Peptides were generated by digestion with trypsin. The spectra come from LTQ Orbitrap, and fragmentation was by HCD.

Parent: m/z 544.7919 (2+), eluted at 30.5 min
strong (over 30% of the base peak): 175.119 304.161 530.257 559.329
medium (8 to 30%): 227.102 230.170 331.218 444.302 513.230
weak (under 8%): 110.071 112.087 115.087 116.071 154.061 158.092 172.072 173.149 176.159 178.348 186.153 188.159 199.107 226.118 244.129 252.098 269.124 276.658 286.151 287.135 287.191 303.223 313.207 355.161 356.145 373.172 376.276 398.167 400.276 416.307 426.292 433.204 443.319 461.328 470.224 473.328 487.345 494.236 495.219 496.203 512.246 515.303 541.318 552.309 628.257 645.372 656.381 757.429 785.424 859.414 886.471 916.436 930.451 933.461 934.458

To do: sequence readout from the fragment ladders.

Charge 2+ and m/z 544.7919 put the neutral mass of the precursor at 1087.569 Da.

Reading from the C-terminal end, the y series starts at water plus a proton (19.018):
y1 175.119: +156.101 = R
y2 304.161: +129.042 = E
y3 433.204: +129.043 = E
y4 530.257: +97.053 = P
Delta mass, final y ion to intact peptide (MH+): 558.32 = a gap, not read here

Reading from the N-terminal end, the b series starts at a proton (1.007):
b1 331.218: +330.211 = T with the terminal +229.16
b2 444.302: +113.084 = L/I
b3 559.329: +115.027 = D
b4 656.381: +97.052 = P
b5 785.424: +129.043 = E
Gap from the last b ion to MH+ - H2O: 285.14 = a gap (could be E + R, or V + W, in either order)

The match is (+229.16)-TIDPEER (calculated mass 1087.571 Da). Caveat: nothing in these steps tells L from I.

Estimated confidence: 90%
Runners-up: (+229.16)-TLDPEER (confidence 5%)
Annotation (first sequence): y(1) +R = 175.119 | y(2) +E = 304.161 | y(3) +E = 433.204 | y(4) +P = 530.257 | b(1) +(+229.16)-T = 331.218 | b(2) +I = 444.302 | b(3) +D = 559.329 | b(4) +P = 656.381 | b(5) +E = 785.424 | y(1)-NH3 = 158.092 | y(2)-H2O = 286.151 | y(2)-NH3 = 287.135 | y(4)-H2O = 512.246 | y(4)-NH3 = 513.230 | y(5)-NH3 = 628.257 | b(2)-H2O = 426.292 | b(3)-H2O = 541.318 | a(1) = 303.223 | a(2) = 416.307 | a(5) = 757.429 | PE-CO internal = 199.107 | PE internal = 227.102 | PEE internal = 356.145 | imm(R-NH3) = 112.087 | whole tag = 230.170